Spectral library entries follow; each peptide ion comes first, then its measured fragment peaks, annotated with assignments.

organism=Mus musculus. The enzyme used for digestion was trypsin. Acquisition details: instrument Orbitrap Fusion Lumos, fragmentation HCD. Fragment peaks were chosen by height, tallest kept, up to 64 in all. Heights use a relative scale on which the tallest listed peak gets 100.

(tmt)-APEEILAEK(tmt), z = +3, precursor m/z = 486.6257
157.133 3 "int LA-CO"
173.092 2
185.128 2 "int LA"
199.180 1
227.103 2 "int PE"
230.170 18 "whole tag"
244.157 1 "y2-H2O^2+"
273.213 6 "a1"
301.207 27 "b1"
356.146 4 "int PEE"
376.276 29 "y1"
398.260 1 "b2"
499.308 4 "a3"
505.319 34 "y2"
527.303 23 "b3"
558.345 2 "y3-H2O"
576.356 48 "y3"
628.351 20 "a4"
656.346 100 "b4"
689.440 12 "y4"
741.435 9 "a5"
742.438 9
769.430 24 "b5"
770.433 30
883.516 2
Match confidence: very strong, 99%

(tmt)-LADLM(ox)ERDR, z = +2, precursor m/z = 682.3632
175.119 64 "y1"
178.204 29
230.170 45 "whole tag"
272.136 5 "y2-H2O"
290.146 9 "y2"
315.259 15 "a1"
343.254 18 "b1"
376.276 7
386.210 6
414.292 10 "b2"
428.237 6 "y3-H2O"
501.324 9 "a3"
505.796 5
527.316 11
529.319 83 "b3"
542.794 5
563.309 36
571.822 7
572.314 26
595.308 8 "b8^2+"
597.299 16
598.341 7
606.320 6
607.346 12
611.343 12
611.836 5
614.407 10 "a4"
615.323 6
620.349 58
620.842 8
629.353 19
632.354 11
632.846 27
633.336 5
641.359 100
641.852 66
642.402 16 "b4"
650.365 89 "p-CH4SO^2+"
652.347 5
673.358 12 "p-H2O^2+"
673.850 6 "p-NH3^2+"
711.379 9
725.440 14 "b5-CH4SO"
753.400 19
754.385 12
771.411 13 "y6-CH4SO"
854.482 15 "b6-CH4SO"
897.443 6
939.464 5
940.451 6
967.483 5
993.557 5
1053.624 15
1082.560 5
1084.573 6
1085.569 6
1108.581 8
1109.570 6
1123.585 7
1124.574 8
1125.608 49 "b8-CH4SO"
1126.591 9
1127.584 14
1144.606 6
Match confidence: very strong, 99%